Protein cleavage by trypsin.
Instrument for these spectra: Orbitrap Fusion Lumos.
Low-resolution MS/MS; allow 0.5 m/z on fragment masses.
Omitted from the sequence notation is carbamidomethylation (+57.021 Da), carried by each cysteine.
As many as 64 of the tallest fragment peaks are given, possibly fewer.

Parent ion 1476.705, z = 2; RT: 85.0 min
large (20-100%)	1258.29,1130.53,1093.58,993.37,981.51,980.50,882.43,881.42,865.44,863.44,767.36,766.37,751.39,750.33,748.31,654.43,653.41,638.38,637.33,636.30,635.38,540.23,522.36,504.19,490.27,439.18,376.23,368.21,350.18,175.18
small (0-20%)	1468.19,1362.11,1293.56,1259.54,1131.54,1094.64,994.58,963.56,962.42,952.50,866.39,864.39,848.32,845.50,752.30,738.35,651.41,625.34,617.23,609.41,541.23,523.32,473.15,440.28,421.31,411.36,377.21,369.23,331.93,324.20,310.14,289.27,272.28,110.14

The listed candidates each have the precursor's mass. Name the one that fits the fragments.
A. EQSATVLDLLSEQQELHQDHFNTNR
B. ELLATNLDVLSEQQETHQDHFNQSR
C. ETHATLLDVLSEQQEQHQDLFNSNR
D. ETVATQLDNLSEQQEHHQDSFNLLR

Candidate C: ETHATLLDVLSEQQEQHQDLFNSNR. Matched b and y fragment ions: 4 for A, 3 for B, 21 for C and 4 for D.

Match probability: 99%
What each peak is: [(110.14, "immonium H"), (175.18, "y1"), (289.27, "y2"), (350.18, "b3-H2O"), (368.21, "b3"), (369.23, "b3 isotope"), (376.23, "y3"), (377.21, "y3 isotope"), (421.31, "b4-H2O"), (439.18, "b4"), (440.28, "b4 isotope"), (473.15, "y4-NH3"), (490.27, "y4"), (540.23, "b5"), (541.23, "b5 isotope"), (625.34, "a6"), (635.38, "b6-H2O"), (636.30, "b6-H2O isotope"), (637.33, "y5"), (638.38, "y5 isotope"), (653.41, "b6"), (654.43, "b6 isotope"), (738.35, "a7"), (748.31, "b7-H2O"), (750.33, "y6"), (751.39, "y6 isotope"), (766.37, "b7"), (767.36, "b7 isotope"), (848.32, "y7-NH3 or b15 2+"), (863.44, "b8-H2O"), (864.39, "b8-H2O isotope"), (865.44, "y7"), (866.39, "y7 isotope"), (881.42, "b8"), (882.43, "b8 isotope"), (952.50, "a9"), (962.42, "b9-H2O"), (963.56, "b9-H2O isotope"), (980.50, "b9"), (981.51, "b9 isotope"), (993.37, "y8"), (1093.58, "b10"), (1094.64, "b10 isotope"), (1130.53, "y9"), (1131.54, "y9 isotope"), (1293.56, "y22 2+"), (1362.11, "y23 2+")]